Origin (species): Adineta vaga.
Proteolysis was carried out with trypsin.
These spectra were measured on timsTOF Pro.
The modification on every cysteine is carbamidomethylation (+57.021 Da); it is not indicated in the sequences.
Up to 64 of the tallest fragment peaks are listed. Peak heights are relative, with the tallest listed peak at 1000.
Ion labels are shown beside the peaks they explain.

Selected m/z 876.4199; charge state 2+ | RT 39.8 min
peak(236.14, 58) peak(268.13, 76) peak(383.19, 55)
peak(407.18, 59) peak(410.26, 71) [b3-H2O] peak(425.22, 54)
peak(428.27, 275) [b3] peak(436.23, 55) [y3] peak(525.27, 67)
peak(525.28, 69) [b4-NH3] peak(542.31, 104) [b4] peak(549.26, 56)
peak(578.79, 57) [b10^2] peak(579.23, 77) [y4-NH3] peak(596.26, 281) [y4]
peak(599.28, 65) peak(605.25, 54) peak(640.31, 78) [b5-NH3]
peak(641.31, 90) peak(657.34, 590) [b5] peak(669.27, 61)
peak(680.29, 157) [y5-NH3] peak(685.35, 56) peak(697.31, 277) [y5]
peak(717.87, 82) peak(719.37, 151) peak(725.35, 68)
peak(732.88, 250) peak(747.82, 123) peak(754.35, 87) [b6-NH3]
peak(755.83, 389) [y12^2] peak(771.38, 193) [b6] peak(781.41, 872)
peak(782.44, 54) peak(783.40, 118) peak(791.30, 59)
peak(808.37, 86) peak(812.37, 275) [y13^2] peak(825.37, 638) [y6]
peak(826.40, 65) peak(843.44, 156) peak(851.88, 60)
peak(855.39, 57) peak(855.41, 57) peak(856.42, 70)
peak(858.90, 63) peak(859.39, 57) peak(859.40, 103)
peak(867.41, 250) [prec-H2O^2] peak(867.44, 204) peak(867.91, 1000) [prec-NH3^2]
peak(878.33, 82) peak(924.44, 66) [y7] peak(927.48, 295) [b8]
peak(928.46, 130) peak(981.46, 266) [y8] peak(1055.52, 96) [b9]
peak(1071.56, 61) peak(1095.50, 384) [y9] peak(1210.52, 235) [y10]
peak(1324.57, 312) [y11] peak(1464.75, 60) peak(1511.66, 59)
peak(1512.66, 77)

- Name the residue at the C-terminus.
  Arginine, symbol R.

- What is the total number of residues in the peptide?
  The peptide is 14 residues long.

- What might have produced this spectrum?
  KLWNDNGVQTCFNR
ID confidence: 99%

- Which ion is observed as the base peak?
  mz=867.91; ion=prec-NH3^2; description=the whole peptide after loss of ammonia

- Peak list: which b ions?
  b3, b4, b5, b6, b8, b9 and b10.

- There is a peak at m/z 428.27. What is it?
  At m/z 428.27 the ion is b3, which denotes the first 3 residues (KLW), charge 1+.